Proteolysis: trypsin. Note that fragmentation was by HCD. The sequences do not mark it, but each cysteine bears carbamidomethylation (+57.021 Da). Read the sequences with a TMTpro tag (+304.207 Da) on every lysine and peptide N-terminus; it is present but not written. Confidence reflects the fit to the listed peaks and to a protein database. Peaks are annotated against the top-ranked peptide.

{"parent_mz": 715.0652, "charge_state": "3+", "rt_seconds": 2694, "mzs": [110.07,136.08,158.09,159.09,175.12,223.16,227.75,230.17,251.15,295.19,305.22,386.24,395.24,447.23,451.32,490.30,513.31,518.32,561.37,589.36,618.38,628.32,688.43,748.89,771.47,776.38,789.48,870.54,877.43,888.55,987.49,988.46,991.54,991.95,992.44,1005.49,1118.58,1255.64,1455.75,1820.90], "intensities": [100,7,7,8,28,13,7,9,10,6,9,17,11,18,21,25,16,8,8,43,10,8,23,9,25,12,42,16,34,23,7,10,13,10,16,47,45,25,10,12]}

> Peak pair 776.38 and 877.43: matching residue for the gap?
The step is 101.05; threonine (T) has residue mass 101.05 and matches it.

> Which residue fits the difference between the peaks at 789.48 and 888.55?
Delta = 99.07; match: valine (V) (residue mass 99.07).

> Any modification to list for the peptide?
No modification to report.

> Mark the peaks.
y1 +R (175.12), y4 +NGT (447.23), y7 +SLE (776.38), y8 +T (877.43), y9 +Q (1005.49), y10 +L (1118.58), y11 +H (1255.64), y11^2 (628.32), y13 +TV (1455.75), b2 +GQ (490.30), b3 +V (589.36), b4 +V (688.43), b5 +T (789.48), b6 +V (888.55), b7^2 +H (513.31), y1-NH3 (158.09), y9-H2O (987.49), y9-NH3 (988.46), b5-H2O (771.47), b6-H2O (870.54), a3 (561.37), internal HL-CO (223.16), internal HL (251.15), Imm-H (110.07), intact tag (305.22)

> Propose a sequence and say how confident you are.
GQVVTVHLQTSLENGTR
Conf.: very strong
Could also be: none

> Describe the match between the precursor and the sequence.
The calculated m/z is 715.0645, so the error is +0.9 ppm.

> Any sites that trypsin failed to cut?
None.